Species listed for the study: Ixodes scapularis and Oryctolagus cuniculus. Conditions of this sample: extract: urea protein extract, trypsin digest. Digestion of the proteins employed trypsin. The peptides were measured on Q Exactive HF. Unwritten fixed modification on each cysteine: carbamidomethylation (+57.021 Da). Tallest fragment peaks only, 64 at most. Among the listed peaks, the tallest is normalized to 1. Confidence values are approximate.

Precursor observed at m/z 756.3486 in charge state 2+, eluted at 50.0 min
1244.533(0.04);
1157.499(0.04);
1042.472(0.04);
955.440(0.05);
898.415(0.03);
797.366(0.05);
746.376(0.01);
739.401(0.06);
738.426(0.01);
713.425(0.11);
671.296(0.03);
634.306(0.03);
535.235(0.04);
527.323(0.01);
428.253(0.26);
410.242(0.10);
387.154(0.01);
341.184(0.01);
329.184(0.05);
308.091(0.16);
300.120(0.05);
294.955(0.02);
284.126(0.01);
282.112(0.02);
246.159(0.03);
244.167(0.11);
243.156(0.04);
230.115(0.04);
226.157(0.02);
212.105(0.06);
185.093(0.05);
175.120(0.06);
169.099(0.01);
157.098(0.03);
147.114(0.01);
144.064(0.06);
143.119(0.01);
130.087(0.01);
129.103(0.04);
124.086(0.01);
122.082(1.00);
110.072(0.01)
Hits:
* VAPSDSGTYVCEAR: 99%
Calculated mass: 1510.6722 Da
Precursor mass error: +6.9 ppm
Cleavages seen: 11 of 13
Protein's organism: Ixodes scapularis
Precursor neutral mass: 1510.683 Da
Order not fixed by the main ion series: V1-A2, C11-E12
Labelled peaks: 143.12 is a2, 175.12 is y1, 246.16 is y2, 535.24 is y4, 634.31 is y5, 671.30 is y12^2, 797.37 is y6, 898.42 is y7, 955.44 is y8, 1042.47 is y9, 1157.50 is y10, 1244.53 is y11